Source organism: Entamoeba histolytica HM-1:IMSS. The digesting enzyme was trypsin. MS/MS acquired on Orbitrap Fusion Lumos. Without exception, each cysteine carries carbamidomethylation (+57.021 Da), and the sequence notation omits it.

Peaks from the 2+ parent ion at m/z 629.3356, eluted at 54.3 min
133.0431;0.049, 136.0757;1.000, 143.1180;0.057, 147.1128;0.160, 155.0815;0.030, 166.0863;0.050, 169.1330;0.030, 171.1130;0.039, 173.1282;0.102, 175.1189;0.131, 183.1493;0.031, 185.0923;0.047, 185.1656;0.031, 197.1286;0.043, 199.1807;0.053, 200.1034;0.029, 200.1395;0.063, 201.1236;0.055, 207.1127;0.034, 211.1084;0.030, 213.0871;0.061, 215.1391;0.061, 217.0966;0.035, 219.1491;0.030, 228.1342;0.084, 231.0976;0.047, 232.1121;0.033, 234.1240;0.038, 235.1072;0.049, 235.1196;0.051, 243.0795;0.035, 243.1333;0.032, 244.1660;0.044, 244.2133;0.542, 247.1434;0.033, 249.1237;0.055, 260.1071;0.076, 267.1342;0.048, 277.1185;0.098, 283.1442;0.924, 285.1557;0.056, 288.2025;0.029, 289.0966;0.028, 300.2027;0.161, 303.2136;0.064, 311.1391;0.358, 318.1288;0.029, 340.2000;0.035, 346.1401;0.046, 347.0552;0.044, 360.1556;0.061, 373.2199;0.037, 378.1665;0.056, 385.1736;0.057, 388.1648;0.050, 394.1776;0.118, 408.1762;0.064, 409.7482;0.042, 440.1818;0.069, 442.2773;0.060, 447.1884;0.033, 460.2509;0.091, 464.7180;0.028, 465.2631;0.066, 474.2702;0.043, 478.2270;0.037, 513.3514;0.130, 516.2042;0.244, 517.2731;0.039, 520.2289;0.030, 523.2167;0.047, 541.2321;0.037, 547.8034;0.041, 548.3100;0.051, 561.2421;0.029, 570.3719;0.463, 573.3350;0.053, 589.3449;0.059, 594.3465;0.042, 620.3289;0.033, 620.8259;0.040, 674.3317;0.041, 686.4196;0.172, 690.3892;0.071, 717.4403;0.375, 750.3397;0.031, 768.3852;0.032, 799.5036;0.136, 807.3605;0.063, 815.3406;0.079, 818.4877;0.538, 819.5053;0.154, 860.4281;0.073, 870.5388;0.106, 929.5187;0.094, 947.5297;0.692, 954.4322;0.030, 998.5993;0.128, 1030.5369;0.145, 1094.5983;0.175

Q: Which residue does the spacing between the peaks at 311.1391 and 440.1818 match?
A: Measured gap 129.0427 versus residue mass 129.0426: a match to glutamate (E).

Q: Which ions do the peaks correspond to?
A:
- y1, 147.11
- y2, 303.21
- y4, 513.35
- y5, 570.37
- y6, 717.44
- y7, 818.49
- y7^2+, 409.75
- y8, 947.53
- y8^2+, 474.27
- y9, 1094.60
- y9^2+, 547.80
- b2, 311.14
- b3, 440.18
- b4, 541.23
- y8-H2O, 929.52
- y8-H2O^2+, 465.26
- b4-H2O, 523.22
- a2, 283.14
- precursor-H2O^2+, 620.33
- precursor-NH3^2+, 620.83
- int. GP, 155.08
- int. ET-H2O, 213.09
- int. ET, 231.10
- int. TF, 249.12
- int. FE, 277.12
- int. FET-H2O, 360.16
- int. FET, 378.17
- Y immonium, 136.08
- y9^2+ isotope, 548.31

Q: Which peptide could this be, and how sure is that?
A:
1. YFETFGPIRK (confident, 99%)
Likely also present: VCQAILLSPTR (2+, m/z 629.35): y1 175.12, b2 260.11, y3 373.22, b3 388.16, y4 460.25, y5 573.34, y6 686.42, y7 799.50, y8 870.54, y9 998.60